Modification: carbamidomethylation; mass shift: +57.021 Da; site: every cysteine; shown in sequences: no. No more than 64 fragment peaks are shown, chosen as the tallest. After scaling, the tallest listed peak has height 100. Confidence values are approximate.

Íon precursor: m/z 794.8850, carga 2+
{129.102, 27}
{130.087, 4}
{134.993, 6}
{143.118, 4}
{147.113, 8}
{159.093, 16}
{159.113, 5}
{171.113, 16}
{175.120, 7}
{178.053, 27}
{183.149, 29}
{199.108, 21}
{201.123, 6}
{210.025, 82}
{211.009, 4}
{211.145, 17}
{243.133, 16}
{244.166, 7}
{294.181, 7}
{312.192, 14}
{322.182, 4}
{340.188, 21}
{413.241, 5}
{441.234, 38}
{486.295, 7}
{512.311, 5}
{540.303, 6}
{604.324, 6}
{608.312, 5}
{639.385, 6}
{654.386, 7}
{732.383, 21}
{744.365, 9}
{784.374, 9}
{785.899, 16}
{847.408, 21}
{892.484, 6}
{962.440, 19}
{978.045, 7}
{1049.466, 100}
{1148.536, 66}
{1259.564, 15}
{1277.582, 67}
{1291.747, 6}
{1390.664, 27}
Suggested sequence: TPIEVSDDQLNAMR
Chance of being right: 99%
Close rivals: -
Monoisotopic mass: 1587.7563 Da
Explained intensity: 67%
Bond coverage: 10 of 13
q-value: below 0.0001
Protein match: Carbonic anhydrase (CAH1, Q9V396)
Measured neutral mass: 1587.755 Da
Annotated peaks:
{129.102, 27} = none
{130.087, 4} = none
{134.993, 6} = none
{143.118, 4} = none
{147.113, 8} = none
{159.093, 16} = none
{159.113, 5} = none
{171.113, 16} = a(2)
{175.120, 7} = y(1)
{178.053, 27} = none
{183.149, 29} = internal-PI-CO
{199.108, 21} = b(2)
{201.123, 6} = none
{210.025, 82} = none
{211.009, 4} = none
{211.145, 17} = internal-PI
{243.133, 16} = internal-IE
{244.166, 7} = none
{294.181, 7} = b(3)-H2O
{312.192, 14} = b(3)
{322.182, 4} = none
{340.188, 21} = internal-PIE
{413.241, 5} = a(4)
{441.234, 38} = b(4)
{486.295, 7} = none
{512.311, 5} = a(5)
{540.303, 6} = b(5)
{604.324, 6} = y(5)
{608.312, 5} = none
{639.385, 6} = none
{654.386, 7} = none
{732.383, 21} = y(6)
{744.365, 9} = y(13)(2+)
{784.374, 9} = none
{785.899, 16} = none
{847.408, 21} = y(7)
{892.484, 6} = none
{962.440, 19} = y(8)
{978.045, 7} = none
{1049.466, 100} = y(9)
{1148.536, 66} = y(10)
{1259.564, 15} = y(11)-H2O
{1277.582, 67} = y(11)
{1291.747, 6} = none
{1390.664, 27} = y(12)

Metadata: This one is from Drosophila melanogaster. Conditions of this sample: material: whole larvae lysate; extract: anti-Myc immunoprecipitation. Cleaved with trypsin. Measured on Q Exactive.